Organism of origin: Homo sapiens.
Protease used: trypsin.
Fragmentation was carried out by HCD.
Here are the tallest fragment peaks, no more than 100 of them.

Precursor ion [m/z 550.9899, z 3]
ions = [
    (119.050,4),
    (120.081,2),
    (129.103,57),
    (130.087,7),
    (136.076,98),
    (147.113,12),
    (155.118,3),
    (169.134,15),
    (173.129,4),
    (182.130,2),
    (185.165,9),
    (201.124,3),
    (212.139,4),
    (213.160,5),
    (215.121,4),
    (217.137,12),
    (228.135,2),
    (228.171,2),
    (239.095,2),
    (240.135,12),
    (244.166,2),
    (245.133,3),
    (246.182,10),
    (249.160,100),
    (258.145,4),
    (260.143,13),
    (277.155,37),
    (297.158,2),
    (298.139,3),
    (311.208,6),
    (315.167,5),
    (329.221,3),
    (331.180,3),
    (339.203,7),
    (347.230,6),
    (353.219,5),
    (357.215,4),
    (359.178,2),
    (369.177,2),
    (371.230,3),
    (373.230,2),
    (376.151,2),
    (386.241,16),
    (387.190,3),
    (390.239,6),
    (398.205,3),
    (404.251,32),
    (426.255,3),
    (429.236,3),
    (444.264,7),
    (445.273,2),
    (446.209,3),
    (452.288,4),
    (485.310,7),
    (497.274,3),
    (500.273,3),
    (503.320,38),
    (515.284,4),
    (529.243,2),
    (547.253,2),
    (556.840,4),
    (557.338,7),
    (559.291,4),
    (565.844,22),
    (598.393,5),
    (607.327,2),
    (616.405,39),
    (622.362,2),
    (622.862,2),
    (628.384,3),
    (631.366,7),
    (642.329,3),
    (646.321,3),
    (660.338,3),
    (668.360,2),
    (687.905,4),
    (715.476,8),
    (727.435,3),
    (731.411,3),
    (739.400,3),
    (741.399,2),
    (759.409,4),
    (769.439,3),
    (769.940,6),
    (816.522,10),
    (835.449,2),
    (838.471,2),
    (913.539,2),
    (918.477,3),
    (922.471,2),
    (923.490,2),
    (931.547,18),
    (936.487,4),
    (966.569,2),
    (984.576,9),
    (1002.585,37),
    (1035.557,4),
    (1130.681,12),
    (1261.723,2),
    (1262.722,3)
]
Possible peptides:
1. IYIMKADTVIVGTVK: 0.99
Molecular formula: C76H131N17O21S
Calculated mass: 1649.9426 Da
Bonds covered: 14 of 14
Source protein: Tumor necrosis factor receptor superfamily member 8 (TNFRSF8, P28908)
Organism: Homo sapiens
Measured neutral mass: 1649.948 Da
Order not shown by the fragments: none
Ions assigned: {"y1-H2O": 129.103, "y1-NH3": 130.087, "Imm-Y": 136.076, "y1": 147.113, "int TV-CO": 173.129, "int VI-CO": 185.165, "int TV": 201.124, "int VI": 213.160, "int IM-CO": 217.137, "y2-H2O": 228.171, "int VGT-H2O": 240.135, "int IM": 245.133, "y2": 246.182, "a2": 249.160, "int VGT": 258.145, "int MK": 260.143, "b2": 277.155, "int KAD": 315.167, "y3-H2O": 329.221, "int MKA": 331.180, "y3": 347.230, "int VGTV": 357.215, "int IVGT": 371.230, "int IMK": 373.230, "y4-H2O": 386.241, "int ADTV": 387.190, "b3": 390.239, "y4": 404.251, "int DTVI": 429.236, "int IMKA": 444.264, "int MKAD": 446.209, "y5-H2O": 485.310, "y5": 503.320, "y11-H2O²⁺": 556.840, "y11²⁺": 565.844, "y6-H2O": 598.393, "y6": 616.405, "y12-H2O²⁺": 622.362, "y12-H2O²⁺ 13C": 622.862, "y12²⁺": 631.366, "y13²⁺": 687.905, "y7": 715.476, "y14²⁺": 769.439, "y8": 816.522, "y9-H2O": 913.539, "b8-H2O": 918.477, "y9": 931.547, "b8": 936.487, "y10-H2O": 984.576, "y10": 1002.585, "b9": 1035.557, "y11": 1130.681, "y12": 1261.723, "y12 13C": 1262.722}